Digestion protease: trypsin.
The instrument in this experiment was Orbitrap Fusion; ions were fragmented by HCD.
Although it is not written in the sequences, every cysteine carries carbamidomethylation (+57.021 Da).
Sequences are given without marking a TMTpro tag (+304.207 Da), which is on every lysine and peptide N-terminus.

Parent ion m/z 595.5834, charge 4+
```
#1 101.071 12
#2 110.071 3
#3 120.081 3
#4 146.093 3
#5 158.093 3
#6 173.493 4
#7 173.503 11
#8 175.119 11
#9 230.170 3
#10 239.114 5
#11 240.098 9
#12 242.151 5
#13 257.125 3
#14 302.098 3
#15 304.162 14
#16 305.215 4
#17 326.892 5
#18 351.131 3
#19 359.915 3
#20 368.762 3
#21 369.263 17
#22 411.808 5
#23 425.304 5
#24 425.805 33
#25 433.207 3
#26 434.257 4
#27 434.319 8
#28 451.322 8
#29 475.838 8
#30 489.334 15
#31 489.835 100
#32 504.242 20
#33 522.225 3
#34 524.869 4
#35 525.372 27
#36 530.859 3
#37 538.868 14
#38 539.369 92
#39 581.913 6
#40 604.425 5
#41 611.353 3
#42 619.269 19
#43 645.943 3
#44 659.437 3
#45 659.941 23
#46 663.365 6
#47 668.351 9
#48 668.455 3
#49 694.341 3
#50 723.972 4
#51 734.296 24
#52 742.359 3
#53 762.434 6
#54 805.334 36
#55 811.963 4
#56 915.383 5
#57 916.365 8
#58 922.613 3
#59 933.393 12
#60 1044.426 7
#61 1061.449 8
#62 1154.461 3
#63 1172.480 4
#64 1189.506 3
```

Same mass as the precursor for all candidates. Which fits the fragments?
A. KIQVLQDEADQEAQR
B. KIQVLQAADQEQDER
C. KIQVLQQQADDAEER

C, i.e. KIQVLQQQADDAEER. Count of matched b and y ions: 8 for A, 9 for B and 16 for C.

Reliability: 99%
Fragment matches: b3(2+) = 489.835, b4(2+) = 539.369, y7 = 805.334, b2(2+) = 425.805, y6 = 734.296, b6(2+) = 659.941, y4 = 504.242, y5 = 619.269, b1(2+) = 369.263, y2 = 304.162, y8 = 933.393, Imm-Q = 101.071, y1 = 175.119, y8-NH3 = 916.365, y9 = 1061.449, y9-NH3 = 1044.426, int(IQ) = 242.151, y8-H2O = 915.383, b7(2+) = 723.972, y10-NH3 = 1172.480, cleaved tag = 305.215, y3 = 433.207, y10 = 1189.506, int(QQ) = 257.125, int(ADD) = 302.098, y1-NH3 = 158.093, b4-NH3(2+) = 530.859, y9-H2O(2+) = 522.225